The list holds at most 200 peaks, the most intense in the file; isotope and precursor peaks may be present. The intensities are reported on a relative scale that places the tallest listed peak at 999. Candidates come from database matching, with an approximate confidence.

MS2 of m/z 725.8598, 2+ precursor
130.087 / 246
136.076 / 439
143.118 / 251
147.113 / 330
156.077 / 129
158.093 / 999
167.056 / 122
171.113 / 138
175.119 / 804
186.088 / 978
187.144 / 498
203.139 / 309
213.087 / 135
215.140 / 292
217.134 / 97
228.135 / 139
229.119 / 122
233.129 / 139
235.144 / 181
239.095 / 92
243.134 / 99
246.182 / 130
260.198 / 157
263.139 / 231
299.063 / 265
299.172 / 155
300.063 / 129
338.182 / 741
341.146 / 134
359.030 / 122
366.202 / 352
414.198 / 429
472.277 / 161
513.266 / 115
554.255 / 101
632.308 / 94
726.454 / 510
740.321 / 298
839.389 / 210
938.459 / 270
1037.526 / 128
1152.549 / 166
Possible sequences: {"(+57.02)-GAIDVVVGETDYR": "70%"}
Ion assignments: 175.119 -> y1 +R, 338.182 -> y2 +Y, 554.255 -> y4 +TD, 740.321 -> y6 +GE, 839.389 -> y7 +V, 938.459 -> y8 +V, 1037.526 -> y9 +V, 1152.549 -> y10 +D, 186.088 -> b2 +(+57.02)-GA, 299.172 -> b3 +I, 414.198 -> b4 +D, 513.266 -> b5 +V, 158.093 -> a2, 229.119 -> ID internal, 136.076 -> Y immonium

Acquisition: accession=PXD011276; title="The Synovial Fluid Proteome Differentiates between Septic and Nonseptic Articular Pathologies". The sample was obtained from Equus caballus. Recorded for this sample: material: synovial fluid; health: healthy; collection: post mortem, abattoir; extract: ProteoMiner low-abundance protein enrichment, on-bead tryptic digest. Proteins were proteolysed with trypsin. Instrument = Q Exactive.